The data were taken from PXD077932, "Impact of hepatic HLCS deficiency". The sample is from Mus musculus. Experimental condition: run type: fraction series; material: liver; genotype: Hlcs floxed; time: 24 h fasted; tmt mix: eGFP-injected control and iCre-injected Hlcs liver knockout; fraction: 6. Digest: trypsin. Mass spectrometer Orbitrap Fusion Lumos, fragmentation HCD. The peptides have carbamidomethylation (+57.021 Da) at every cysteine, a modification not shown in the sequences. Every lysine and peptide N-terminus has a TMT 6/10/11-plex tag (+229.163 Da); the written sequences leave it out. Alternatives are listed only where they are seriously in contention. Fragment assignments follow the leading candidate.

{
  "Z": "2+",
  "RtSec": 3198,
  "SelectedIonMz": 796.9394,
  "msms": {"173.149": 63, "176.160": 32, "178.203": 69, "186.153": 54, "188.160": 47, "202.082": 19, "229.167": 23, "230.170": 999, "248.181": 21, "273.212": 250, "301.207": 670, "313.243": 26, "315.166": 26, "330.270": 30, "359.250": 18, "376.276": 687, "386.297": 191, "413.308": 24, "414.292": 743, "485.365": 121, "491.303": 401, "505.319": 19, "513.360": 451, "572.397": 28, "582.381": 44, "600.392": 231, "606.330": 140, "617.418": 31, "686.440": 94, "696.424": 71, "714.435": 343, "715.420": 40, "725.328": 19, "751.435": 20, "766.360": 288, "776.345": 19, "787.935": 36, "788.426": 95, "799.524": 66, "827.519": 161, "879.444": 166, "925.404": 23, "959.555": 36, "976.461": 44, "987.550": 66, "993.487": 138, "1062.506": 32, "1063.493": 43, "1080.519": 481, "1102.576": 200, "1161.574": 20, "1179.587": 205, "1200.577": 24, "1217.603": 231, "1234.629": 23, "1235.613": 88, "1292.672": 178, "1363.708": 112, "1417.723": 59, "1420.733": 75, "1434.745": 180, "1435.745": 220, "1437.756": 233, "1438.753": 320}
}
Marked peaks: 202.082 -> int(SN), 230.170 -> tag ion, 273.212 -> a_1+, 301.207 -> b_1+, 315.166 -> int(SNL), 359.250 -> y_1-NH3+, 376.276 -> y_1+, 386.297 -> a_2+, 414.292 -> b_2+, 485.365 -> a_3+, 491.303 -> y_2+, 513.360 -> b_3+, 572.397 -> a_4+, 582.381 -> b_4-H2O+, 600.392 -> b_4+, 606.330 -> y_3+, 686.440 -> a_5+, 696.424 -> b_5-H2O+, 714.435 -> b_5+, 766.360 -> y_4+, 787.935 -> precursor-H2O++, 788.426 -> precursor-NH3++, 799.524 -> a_6+, 827.519 -> b_6+, 879.444 -> y_5+, 959.555 -> a_7+, 976.461 -> y_6-NH3+, 987.550 -> b_7+, 993.487 -> y_6+, 1062.506 -> y_7-H2O+, 1063.493 -> y_7-NH3+, 1080.519 -> y_7+, 1102.576 -> b_8+, 1161.574 -> y_8-H2O+, 1179.587 -> y_8+, 1200.577 -> b_9-NH3+, 1217.603 -> b_9+, 1292.672 -> y_9+
Likeliest peptide: ALVSNLCDDK (prob. 99%)
Molecular formula: C62[13C]8H119N15[15N]2O22S; Explained intensity: 81%; Protein's organism: Mus musculus; Neutral mass: 1591.864 Da; Specificity: one end was not made by the enzyme; Order not fixed by the main ion series: none